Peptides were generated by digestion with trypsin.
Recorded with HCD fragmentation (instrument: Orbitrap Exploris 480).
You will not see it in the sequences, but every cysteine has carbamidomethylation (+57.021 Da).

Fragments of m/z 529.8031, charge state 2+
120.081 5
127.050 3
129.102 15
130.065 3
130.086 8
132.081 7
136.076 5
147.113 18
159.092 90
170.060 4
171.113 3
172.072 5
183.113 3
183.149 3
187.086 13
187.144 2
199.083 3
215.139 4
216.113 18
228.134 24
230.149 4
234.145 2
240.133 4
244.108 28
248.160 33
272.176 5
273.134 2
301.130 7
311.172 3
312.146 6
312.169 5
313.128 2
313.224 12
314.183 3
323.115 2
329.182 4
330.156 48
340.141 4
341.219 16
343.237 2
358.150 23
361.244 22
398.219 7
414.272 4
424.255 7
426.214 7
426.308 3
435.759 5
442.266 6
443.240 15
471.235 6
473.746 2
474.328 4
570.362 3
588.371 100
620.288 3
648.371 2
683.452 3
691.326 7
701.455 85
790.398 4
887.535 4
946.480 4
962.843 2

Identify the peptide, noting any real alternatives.
GGGWLGGILTK
Estimated confidence: almost certain
Runners-up: none

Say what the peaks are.
588.371 = y6; 159.092 = imm(W); 701.455 = y7; 330.156 = a4; 248.160 = y2; 244.108 = internal GW; 228.134 = internal LGG; 358.150 = b4; 361.244 = y3; 216.113 = internal GW-28; 147.113 = y1; 341.219 = internal LGGI; 443.240 = a5; 129.102 = y1-18; 130.086 = y1-17; 301.130 = internal GGW; 471.235 = b5; 172.072 = b3; 435.759 = y8-17^2; 215.139 = internal LT; 340.141 = b4-18; 230.149 = y2-18; 887.535 = y8; 474.328 = y4; 171.113 = internal LG; 570.362 = y6-18; 187.144 = internal LT-28; 343.237 = y3-18

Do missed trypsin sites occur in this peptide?
No site was missed.

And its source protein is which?
Protein transport protein sec16 (LOC113494061, A0A7E5VI51), residues 2429 to 2439.

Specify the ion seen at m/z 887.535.
m/z 887.535 is due to y8, that is, the last 8 residues (WLGGILTK), charge 1+.

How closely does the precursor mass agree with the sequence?
We calculate m/z 529.8033, so the error is -0.4 ppm.